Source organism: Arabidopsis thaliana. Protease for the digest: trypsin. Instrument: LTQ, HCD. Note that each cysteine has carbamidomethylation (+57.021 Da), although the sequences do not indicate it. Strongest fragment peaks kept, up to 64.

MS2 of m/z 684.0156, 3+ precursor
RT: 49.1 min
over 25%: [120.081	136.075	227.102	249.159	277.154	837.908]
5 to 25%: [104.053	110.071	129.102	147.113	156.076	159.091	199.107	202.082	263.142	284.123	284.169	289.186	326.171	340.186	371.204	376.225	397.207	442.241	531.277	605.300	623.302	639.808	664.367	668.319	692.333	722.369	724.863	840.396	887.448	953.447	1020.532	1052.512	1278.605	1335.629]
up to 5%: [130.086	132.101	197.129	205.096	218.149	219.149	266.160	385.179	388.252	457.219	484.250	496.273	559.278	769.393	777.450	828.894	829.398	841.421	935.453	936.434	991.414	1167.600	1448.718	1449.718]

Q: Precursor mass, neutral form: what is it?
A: It is 2049.025 Da, since (m/z − 1.00728) × 3 gives that value.

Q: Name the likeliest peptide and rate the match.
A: YIVPELGPEVNFSYASHK, high, 99%

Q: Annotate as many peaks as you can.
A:
147.113  y(1)+
284.169  y(2)+
371.204  y(3)+
442.241  y(4)+
605.300  y(5)+
692.333  y(6)+
953.447  y(8)+
1052.512  y(9)+
1278.605  y(11)+
639.808  y(11)++
1335.629  y(12)+
668.319  y(12)++
1448.718  y(13)+
724.863  y(13)++
837.908  y(15)++
887.448  y(16)++
277.154  b(2)+
376.225  b(3)+
129.102  y(1)-H2O+
130.086  y(1)-NH3+
266.160  y(2)-H2O+
828.894  y(15)-H2O++
829.398  y(15)-NH3++
249.159  a(2)+
197.129  internal VP
199.107  internal PE-CO
227.102  internal PE
284.123  internal GPE
326.171  internal VPE
340.186  internal PEL
397.207  internal PELG
623.302  internal PELGPE
110.071  H immonium
120.081  F immonium
136.075  Y immonium
1449.718  y(13)+ isotope

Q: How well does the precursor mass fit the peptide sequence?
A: Calculation gives m/z 684.0142, hence an error of +2.1 ppm.

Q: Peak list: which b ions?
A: b2 and b3.